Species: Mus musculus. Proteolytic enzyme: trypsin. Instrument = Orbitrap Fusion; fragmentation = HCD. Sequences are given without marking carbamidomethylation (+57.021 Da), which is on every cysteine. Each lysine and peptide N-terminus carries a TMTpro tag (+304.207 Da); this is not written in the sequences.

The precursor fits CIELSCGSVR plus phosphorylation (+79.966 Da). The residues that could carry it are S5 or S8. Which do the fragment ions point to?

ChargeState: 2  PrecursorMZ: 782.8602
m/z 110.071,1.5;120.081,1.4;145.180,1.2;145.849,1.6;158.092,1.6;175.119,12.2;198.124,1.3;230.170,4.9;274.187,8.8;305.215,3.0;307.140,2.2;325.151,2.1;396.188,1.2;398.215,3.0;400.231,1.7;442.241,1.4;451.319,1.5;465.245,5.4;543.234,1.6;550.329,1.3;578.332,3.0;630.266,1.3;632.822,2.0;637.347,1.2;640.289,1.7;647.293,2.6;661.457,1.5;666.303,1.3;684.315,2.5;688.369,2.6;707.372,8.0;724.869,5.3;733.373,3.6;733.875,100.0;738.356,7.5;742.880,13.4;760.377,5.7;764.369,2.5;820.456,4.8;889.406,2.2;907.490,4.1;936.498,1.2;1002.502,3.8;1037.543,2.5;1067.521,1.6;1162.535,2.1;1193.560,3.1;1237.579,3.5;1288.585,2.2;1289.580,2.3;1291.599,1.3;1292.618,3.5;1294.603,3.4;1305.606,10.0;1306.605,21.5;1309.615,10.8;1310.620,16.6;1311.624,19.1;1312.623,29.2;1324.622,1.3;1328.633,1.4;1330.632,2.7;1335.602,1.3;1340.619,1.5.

Modified at S8: CIELSCGS(ph)VR. Evidence: b5 at 907.490 and b6 at 1067.521. Fits S8. Does not fit S5.

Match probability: 99%
Assignments:
- 158.092: y1-NH3
- 175.119: y1
- 274.187: y2
- 305.215: tag ion
- 400.231: y4-H3PO4
- 465.245: b1
- 550.329: a2
- 578.332: b2
- 647.293: y6-H3PO4
- 707.372: b3
- 733.875: precursor-H3PO4^2+
- 760.377: y7-H3PO4
- 820.456: b4
- 907.490: b5
- 1002.502: y9-H3PO4
- 1067.521: b6
- 1193.560: b8-H3PO4